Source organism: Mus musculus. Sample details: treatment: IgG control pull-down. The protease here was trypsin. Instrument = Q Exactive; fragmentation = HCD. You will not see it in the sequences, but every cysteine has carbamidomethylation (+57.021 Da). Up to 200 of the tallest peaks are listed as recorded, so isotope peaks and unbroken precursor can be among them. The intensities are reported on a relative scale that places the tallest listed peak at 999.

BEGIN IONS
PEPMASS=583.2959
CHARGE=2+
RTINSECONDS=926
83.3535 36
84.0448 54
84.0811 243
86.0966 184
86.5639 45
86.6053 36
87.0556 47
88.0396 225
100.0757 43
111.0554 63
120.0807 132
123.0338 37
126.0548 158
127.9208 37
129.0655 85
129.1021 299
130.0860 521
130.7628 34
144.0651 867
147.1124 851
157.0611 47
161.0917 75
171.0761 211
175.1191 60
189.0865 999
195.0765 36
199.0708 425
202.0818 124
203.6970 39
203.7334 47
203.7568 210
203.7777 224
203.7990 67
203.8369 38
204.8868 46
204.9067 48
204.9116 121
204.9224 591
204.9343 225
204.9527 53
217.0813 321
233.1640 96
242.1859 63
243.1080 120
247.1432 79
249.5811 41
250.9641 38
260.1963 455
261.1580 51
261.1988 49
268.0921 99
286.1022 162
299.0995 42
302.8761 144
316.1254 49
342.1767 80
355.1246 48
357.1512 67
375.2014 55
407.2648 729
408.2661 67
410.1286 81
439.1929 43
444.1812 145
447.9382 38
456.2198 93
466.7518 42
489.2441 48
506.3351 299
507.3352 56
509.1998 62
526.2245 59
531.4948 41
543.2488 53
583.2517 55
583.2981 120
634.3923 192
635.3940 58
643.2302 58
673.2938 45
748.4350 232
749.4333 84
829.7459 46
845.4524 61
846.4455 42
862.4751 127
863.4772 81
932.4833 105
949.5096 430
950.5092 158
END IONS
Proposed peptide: DTSNNQVFLK
Probability correct: 99%
Modified residues: none
Chemical formula: C50H80N14O18
Matched intensity: 66%
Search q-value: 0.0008
Observed mass: 1164.577 Da
Interpreted peaks: 84.0448 [imm(Q-NH3)], 84.0811 [imm(K-NH3)], 86.0966 [imm(L/I)], 87.0556 [imm(N)], 88.0396 [a1+], 120.0807 [imm(F)], 129.1021 [y1-H2O+], 130.0860 [y1-NH3+], 147.1124 [y1+], 189.0865 [a2+], 199.0708 [b2-H2O+], 202.0818 [internal SN], 217.0813 [b2+], 233.1640 [internal FL-CO], 242.1859 [y2-H2O+], 243.1080 [internal NQ], 247.1432 [internal VF], 260.1963 [y2+], 261.1580 [internal FL], 261.1988 [y2+ 13C], 286.1022 [b3-H2O+], 316.1254 [internal SNN], 342.1767 [internal NQV], 357.1512 [internal NNQ], 375.2014 [internal QVF], 407.2648 [y3+], 408.2661 [y3+ 13C], 444.1812 [internal SNNQ], 456.2198 [internal NNQV], 489.2441 [internal NQVF], 506.3351 [y4+], 507.3352 [y4+ 13C], 583.2981 [precursor++], 634.3923 [y5+], 635.3940 [y5+ 13C], 643.2302 [b6-NH3+], 748.4350 [y6+], 749.4333 [y6+ 13C], 845.4524 [y7-NH3+], 862.4751 [y7+], 863.4772 [y7+ 13C], 932.4833 [y8-NH3+], 949.5096 [y8+], 950.5092 [y8+ 13C]